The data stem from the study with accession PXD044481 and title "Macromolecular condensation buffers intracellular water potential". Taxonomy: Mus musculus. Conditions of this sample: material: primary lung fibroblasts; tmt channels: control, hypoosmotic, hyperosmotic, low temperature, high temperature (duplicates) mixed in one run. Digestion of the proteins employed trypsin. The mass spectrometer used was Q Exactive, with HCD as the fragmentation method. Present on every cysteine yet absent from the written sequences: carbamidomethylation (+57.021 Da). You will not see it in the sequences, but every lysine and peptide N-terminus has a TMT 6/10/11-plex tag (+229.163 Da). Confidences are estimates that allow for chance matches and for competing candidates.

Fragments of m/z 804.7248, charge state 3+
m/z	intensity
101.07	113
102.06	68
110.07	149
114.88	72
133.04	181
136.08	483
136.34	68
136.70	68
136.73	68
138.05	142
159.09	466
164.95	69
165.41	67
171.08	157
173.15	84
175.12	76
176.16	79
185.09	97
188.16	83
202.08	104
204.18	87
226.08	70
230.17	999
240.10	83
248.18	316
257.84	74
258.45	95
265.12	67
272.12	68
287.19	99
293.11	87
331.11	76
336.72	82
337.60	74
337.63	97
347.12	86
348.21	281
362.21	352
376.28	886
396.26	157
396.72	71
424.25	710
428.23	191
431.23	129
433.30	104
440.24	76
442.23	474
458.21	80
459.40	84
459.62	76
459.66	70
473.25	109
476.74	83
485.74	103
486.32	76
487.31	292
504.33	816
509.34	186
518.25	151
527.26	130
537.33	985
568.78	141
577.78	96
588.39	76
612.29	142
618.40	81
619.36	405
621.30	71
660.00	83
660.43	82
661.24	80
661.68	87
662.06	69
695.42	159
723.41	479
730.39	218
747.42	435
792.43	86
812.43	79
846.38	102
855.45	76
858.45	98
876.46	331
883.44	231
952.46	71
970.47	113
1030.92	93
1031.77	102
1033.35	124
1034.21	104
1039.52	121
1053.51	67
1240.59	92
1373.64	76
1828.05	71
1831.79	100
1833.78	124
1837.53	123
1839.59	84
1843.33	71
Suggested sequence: GHLWCSTTSNYEQDQK, 99%
Formula: C98[13C]8H160N26[15N]2O34S
Monoisotopic mass: 2411.1582 Da
Bonds covered: 13 of 15
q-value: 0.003
Precursor neutral mass: 2411.153 Da
Specificity: one end was not made by the enzyme
Order not shown by the fragments: S9-N10
Ion assignments: 230.17 = whole tag; 537.33 = b3+; 376.28 = y1+; 504.33 = y2+; 424.25 = b2+; 136.08 = imm(Y); 723.41 = b4+; 442.23 = b5++; 159.09 = imm(W); 747.42 = y4+; 619.36 = y3+; 362.21 = b4++; 876.46 = y5+; 487.31 = y2-NH3+; 883.44 = b5+; 730.39 = y4-NH3+; 509.34 = a3+; 133.04 = imm(C(cam)); 695.42 = a4+; 396.26 = a2+; 110.07 = imm(H); 612.29 = y8-NH3++; 568.78 = y7-NH3++; 527.26 = b7-H2O++; 1039.52 = y6+; 970.47 = b6+; 101.07 = imm(Q); 202.08 = internal SN; 485.74 = b6++; 287.19 = b1+; 858.45 = y5-H2O+; 577.78 = b8-H2O++; 1240.59 = y8+; 293.11 = internal YE; 347.12 = internal WC; 476.74 = b6-H2O++; 486.32 = y2-H2O+; 855.45 = a5+; 1373.64 = b10+; 952.46 = b6-H2O+; 621.30 = b9-H2O++; 102.06 = imm(E); 265.12 = internal YE-CO; 1053.51 = b7-H2O+